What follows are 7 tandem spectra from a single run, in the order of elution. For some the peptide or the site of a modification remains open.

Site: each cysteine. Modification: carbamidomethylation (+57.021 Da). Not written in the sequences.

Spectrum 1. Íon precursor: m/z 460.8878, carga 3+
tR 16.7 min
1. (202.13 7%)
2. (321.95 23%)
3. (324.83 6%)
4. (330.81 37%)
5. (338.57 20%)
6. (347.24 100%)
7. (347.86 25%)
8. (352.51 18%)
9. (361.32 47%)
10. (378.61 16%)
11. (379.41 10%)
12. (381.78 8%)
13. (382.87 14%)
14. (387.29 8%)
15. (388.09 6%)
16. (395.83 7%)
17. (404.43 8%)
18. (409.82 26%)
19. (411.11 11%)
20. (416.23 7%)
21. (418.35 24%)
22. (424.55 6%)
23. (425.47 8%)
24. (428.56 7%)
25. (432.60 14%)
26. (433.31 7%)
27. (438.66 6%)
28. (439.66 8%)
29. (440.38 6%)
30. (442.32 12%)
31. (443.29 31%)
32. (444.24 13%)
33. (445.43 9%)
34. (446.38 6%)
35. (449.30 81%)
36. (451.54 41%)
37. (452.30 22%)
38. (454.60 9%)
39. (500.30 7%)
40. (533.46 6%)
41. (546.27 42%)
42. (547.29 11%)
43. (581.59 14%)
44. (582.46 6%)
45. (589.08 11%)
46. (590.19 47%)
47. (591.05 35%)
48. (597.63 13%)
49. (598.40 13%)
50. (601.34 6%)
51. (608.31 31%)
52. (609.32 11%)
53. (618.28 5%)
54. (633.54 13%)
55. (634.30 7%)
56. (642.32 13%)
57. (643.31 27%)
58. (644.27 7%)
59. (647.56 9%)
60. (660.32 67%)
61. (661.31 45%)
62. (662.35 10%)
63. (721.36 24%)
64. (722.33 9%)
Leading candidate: SNKDYLNSD(-18.01)GSAK [toss-up]; alternatively SNKDYLNSDGS(-18.01)AK [long shot]; alternatively SNKDYLNS(-18.01)DGSAK [long shot]
Ion assignments for the first candidate: 202.13 b(2), 330.81 y(7)^2, 361.32 b(6)^2, 387.29 y(8)^2, 418.35 b(7)^2, 546.27 y(6), 547.29 y(6) isotope, 590.19 y(11)^2 or b(5)-18, 608.31 b(5), 609.32 b(5) isotope, 647.56 y(12)^2, 660.32 y(7), 721.36 b(6), 722.33 b(6) isotope

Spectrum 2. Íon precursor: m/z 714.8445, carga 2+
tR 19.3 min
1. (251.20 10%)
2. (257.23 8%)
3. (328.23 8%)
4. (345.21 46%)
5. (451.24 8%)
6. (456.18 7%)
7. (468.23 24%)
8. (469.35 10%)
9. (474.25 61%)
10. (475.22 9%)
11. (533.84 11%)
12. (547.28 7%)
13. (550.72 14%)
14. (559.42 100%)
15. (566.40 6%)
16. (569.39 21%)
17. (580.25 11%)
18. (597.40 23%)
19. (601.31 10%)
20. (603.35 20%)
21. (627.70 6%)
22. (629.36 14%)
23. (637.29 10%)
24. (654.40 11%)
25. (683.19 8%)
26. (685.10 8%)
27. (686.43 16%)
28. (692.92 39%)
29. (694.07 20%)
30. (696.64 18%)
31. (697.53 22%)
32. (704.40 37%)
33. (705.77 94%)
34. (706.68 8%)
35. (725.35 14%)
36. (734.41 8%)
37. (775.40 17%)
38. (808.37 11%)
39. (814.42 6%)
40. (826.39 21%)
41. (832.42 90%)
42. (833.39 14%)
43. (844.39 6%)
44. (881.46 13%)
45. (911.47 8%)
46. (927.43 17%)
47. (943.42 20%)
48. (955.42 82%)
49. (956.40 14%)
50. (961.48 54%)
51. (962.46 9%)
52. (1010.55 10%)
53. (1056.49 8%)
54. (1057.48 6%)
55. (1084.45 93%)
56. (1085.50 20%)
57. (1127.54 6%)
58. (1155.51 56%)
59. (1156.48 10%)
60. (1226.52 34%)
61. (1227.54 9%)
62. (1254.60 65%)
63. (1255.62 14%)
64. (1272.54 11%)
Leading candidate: EAE(-18.01)REGATEEAVR [toss-up]; alternatively E(-18.01)AEREGATEEAVR [toss-up]
Ion assignments for the first candidate: 257.23 y(2)-17, 328.23 y(3)-17, 345.21 y(3), 451.24 b(4)-17, 456.18 y(4)-18, 468.23 b(4), 469.35 b(4) isotope, 474.25 y(4), 475.22 y(4) isotope, 559.42 y(10)^2, 580.25 b(5)-17, 597.40 b(5), 603.35 y(5), 627.70 b(12)^2, 637.29 b(6)-17, 654.40 b(6), 704.40 y(6), 705.77 parent-18^2, 725.35 b(7), 775.40 y(7), 808.37 b(8)-18, 814.42 y(8)-18, 826.39 b(8), 832.42 y(8), 833.39 y(8) isotope, 927.43 a(9), 943.42 y(9)-18, 955.42 b(9), 956.40 b(9) isotope, 961.48 y(9), 962.46 y(9) isotope, 1056.49 a(10), 1084.45 b(10), 1085.50 b(10) isotope, 1127.54 a(11), 1155.51 b(11), 1156.48 b(11) isotope, 1254.60 b(12), 1255.62 b(12) isotope

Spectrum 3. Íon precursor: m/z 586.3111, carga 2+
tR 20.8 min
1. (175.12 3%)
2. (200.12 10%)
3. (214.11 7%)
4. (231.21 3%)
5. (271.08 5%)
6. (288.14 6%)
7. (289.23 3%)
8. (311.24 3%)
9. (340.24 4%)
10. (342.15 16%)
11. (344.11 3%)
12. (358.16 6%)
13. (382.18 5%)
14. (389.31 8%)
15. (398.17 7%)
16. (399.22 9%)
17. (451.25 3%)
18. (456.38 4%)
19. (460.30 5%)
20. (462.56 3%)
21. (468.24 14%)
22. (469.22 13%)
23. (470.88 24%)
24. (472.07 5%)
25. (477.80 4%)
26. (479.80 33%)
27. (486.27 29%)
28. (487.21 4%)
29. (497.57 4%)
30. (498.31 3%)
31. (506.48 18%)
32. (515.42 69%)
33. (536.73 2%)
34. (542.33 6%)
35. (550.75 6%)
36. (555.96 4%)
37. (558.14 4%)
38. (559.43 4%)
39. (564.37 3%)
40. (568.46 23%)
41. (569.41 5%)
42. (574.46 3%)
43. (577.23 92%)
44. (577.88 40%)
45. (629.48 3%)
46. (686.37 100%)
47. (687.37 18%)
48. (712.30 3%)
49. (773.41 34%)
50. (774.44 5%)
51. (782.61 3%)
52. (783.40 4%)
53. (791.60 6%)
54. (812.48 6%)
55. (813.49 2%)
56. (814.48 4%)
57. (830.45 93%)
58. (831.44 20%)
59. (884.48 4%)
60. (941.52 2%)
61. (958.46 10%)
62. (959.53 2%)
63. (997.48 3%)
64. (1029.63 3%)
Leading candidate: AAAQGSPEATLR [near certain]
Ion assignments: 175.12 y(1), 214.11 b(3), 271.08 y(2)-17, 288.14 y(2), 342.15 b(4), 382.18 b(5)-17, 389.31 y(3), 399.22 b(5), 460.30 y(4), 468.24 b(6)-18, 470.88 y(9)-18^2, 479.80 y(9)^2, 486.27 b(6), 487.21 b(6) isotope, 506.48 y(10)-18^2, 515.42 y(10)^2, 550.75 y(11)^2, 577.23 parent-18^2, 686.37 y(6), 687.37 y(6) isotope, 712.30 b(8), 773.41 y(7), 774.44 y(7) isotope, 783.40 b(9), 812.48 y(8)-18, 830.45 y(8), 831.44 y(8) isotope, 884.48 b(10), 941.52 y(9)-17, 958.46 y(9), 959.53 y(9) isotope, 997.48 b(11), 1029.63 y(10)

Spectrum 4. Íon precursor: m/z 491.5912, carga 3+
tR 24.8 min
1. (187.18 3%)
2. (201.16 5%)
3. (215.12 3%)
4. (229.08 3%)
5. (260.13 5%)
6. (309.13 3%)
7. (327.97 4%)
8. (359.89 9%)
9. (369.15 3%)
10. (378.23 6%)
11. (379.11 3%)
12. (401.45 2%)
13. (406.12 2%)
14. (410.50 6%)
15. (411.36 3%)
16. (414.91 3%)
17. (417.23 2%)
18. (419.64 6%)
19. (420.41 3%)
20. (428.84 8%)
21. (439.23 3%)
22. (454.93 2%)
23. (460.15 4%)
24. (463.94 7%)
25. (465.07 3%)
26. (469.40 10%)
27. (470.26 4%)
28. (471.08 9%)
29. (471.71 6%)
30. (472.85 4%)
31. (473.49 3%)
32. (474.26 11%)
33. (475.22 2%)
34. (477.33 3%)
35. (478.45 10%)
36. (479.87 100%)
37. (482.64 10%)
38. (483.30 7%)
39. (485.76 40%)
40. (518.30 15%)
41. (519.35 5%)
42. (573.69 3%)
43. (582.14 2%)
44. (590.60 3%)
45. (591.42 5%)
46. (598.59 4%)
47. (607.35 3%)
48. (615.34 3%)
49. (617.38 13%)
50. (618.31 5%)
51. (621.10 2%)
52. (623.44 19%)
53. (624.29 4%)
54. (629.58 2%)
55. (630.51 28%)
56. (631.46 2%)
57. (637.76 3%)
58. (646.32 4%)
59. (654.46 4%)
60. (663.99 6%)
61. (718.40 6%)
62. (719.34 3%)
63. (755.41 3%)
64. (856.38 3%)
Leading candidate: LKD(-18.01)GEETTVEEIK [toss-up]; alternatively LKDGE(-18.01)ETTVEEIK [long shot]; alternatively LKDGEE(-18.01)TTVEEIK [long shot]; alternatively LKDGEET(-18.01)TVEEIK [long shot]
Ion assignments for the first candidate: 260.13 y(2), 359.89 y(6)^2, 428.84 b(8)^2, 469.40 b(9)-18^2, 478.45 b(9)^2, 485.76 parent-18^3, 518.30 y(4), 519.35 y(4) isotope, 617.38 y(5), 618.31 y(5) isotope, 654.46 b(6), 718.40 y(6), 719.34 y(6) isotope, 755.41 b(7), 856.38 b(8)

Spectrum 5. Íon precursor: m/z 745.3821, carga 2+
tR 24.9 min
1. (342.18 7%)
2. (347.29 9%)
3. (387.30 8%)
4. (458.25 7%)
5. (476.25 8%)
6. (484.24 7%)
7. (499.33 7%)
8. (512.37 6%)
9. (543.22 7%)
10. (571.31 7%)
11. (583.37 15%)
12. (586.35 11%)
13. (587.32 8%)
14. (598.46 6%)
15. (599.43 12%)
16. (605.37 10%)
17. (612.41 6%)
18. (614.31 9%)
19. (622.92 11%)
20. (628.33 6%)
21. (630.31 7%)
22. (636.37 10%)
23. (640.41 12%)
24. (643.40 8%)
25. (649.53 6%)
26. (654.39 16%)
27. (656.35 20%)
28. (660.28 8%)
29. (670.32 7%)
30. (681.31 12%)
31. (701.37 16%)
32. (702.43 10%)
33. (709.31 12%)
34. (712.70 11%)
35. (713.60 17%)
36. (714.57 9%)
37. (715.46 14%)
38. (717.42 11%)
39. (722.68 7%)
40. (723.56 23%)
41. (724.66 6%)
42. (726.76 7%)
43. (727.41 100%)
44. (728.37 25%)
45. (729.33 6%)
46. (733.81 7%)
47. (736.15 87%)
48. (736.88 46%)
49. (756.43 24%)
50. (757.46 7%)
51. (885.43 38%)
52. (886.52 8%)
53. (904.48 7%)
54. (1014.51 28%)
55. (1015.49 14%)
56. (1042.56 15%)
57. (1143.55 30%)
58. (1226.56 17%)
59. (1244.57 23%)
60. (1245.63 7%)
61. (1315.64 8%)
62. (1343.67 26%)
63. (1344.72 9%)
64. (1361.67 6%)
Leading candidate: (+42.01)-RAQTSGIEEETVK [toss-up]
Ion assignments: 347.29 y(3), 458.25 y(4)-18, 476.25 y(4), 499.33 b(4), 586.35 b(5), 605.37 y(5), 622.92 b(11)^2, 643.40 b(6), 717.42 y(6)-17, 736.15 parent-18^2, 756.43 b(7), 757.46 b(7) isotope, 885.43 b(8), 904.48 y(8), 1014.51 b(9), 1015.49 b(9) isotope, 1143.55 b(10), 1226.56 b(11)-18, 1244.57 b(11), 1245.63 b(11) isotope, 1315.64 a(12), 1343.67 b(12), 1344.72 b(12) isotope

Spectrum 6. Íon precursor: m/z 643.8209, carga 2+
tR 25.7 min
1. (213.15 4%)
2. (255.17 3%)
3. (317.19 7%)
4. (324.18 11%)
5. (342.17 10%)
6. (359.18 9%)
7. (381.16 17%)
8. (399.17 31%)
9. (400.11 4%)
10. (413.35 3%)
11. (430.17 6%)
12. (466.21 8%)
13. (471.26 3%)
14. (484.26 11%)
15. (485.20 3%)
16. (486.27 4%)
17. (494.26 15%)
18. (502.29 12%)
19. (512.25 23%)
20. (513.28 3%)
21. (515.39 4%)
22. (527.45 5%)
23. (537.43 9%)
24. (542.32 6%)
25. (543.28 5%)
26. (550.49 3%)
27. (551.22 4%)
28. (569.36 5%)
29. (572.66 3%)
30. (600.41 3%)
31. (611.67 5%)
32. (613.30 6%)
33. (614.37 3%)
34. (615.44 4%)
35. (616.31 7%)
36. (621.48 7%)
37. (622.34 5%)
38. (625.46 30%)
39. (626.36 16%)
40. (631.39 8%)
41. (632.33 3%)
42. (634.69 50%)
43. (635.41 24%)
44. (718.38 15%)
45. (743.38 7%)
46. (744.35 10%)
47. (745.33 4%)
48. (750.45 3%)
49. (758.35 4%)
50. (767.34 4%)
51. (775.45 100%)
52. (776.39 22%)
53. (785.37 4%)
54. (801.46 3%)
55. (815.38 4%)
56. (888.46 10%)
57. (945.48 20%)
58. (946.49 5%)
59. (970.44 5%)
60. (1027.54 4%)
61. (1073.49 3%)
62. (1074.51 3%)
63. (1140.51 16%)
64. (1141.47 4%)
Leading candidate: (+26.02)-EGEGLGSEGQGIK [likely]
Ion assignments: 213.15 b(2), 317.19 y(3), 324.18 b(3)-18, 342.17 b(3), 381.16 b(4)-18, 399.17 b(4), 400.11 b(4) isotope, 484.26 a(5) or y(5)-18, 494.26 b(5)-18, 502.29 y(5), 512.25 b(5), 513.28 b(5) isotope, 551.22 b(6)-18, 569.36 b(6), 613.30 y(6)-18, 631.39 y(6), 632.33 y(6) isotope, 634.69 parent-18^2, 718.38 y(7), 758.35 y(8)-17, 767.34 b(8)-18, 775.45 y(8), 776.39 y(8) isotope, 785.37 b(8), 888.46 y(9), 945.48 y(10), 946.49 y(10) isotope, 970.44 b(10), 1027.54 b(11), 1074.51 y(11), 1140.51 b(12), 1141.47 b(12) isotope

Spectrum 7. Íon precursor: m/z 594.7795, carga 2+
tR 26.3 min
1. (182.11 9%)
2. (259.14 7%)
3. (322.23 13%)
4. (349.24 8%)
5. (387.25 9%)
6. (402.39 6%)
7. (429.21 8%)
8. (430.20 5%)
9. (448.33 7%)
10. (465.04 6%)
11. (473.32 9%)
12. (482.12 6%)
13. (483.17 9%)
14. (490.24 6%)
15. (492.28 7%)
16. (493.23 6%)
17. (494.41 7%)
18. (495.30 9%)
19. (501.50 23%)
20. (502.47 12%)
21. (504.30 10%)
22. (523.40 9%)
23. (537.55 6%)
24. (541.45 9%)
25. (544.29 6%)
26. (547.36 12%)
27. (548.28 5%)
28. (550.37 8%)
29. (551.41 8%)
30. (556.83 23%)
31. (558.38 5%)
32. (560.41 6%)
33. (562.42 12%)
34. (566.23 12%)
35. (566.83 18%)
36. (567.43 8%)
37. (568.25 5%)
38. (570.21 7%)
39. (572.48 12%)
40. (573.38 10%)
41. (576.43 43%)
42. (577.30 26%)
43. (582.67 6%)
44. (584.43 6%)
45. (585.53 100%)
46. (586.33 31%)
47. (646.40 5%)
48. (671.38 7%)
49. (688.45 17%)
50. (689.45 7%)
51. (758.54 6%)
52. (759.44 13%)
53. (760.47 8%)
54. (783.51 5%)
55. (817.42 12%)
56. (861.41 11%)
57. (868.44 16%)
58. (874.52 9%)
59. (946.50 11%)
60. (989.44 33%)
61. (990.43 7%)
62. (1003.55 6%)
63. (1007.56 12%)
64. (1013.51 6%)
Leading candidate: ELEESKYQY [near certain]
Ion assignments: 182.11 y(1), 473.32 y(3), 504.30 b(8)^2, 560.41 a(5), 570.21 b(5)-18, 584.43 y(4)-17, 585.53 parent-18^2, 671.38 y(5)-17, 688.45 y(5), 689.45 y(5) isotope, 817.42 y(6), 861.41 b(7)-18, 946.50 y(7), 989.44 b(8)-18, 1007.56 b(8)

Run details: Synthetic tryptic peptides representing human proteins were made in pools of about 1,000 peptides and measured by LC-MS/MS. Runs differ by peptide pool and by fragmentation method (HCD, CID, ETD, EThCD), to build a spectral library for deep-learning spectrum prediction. The sample: run type: standard; material: synthetic tryptic peptide pool. Fragmentation by CID; spectra measured on Orbitrap Fusion ETD. Low-resolution MS/MS; allow 0.5 m/z on fragment masses. Material: synthetic peptides.